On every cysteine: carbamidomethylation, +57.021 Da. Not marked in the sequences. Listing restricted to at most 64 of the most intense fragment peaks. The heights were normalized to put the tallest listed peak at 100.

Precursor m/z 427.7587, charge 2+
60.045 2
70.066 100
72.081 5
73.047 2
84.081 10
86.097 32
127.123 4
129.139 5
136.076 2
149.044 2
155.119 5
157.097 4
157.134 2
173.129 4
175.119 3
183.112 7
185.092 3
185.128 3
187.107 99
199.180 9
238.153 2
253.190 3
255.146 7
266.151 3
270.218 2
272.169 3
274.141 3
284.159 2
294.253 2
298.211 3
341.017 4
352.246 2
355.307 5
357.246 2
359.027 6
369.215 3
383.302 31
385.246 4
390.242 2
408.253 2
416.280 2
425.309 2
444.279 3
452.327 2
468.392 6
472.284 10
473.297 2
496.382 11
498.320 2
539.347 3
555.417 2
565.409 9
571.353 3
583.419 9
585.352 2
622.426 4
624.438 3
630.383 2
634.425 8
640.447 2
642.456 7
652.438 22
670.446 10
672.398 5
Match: VSVPLSPR 80%; none of these 20%
Ion assignments: 70.066 immonium P; 187.107 b2; 86.097 immonium L/I; 472.284 y4; 255.146 y2-NH3; 72.081 immonium V; 157.097 internal SP-CO; 185.092 internal SP; 266.151 internal SVP-H2O; 272.169 y2; 369.215 y7-H2O++; 175.119 y1; 60.045 immonium S; 284.159 internal SVP

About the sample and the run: The sample derives from Mus musculus. Recorded for this sample: material: cerebral cortex; genotype: 14-3-3θ S232D knock-in; sex: male; time: 3 months of age; extract: anti-14-3-3θ immunoprecipitation. The protease here was trypsin. The mass spectrometer used was LTQ Orbitrap Velos, with HCD as the fragmentation method.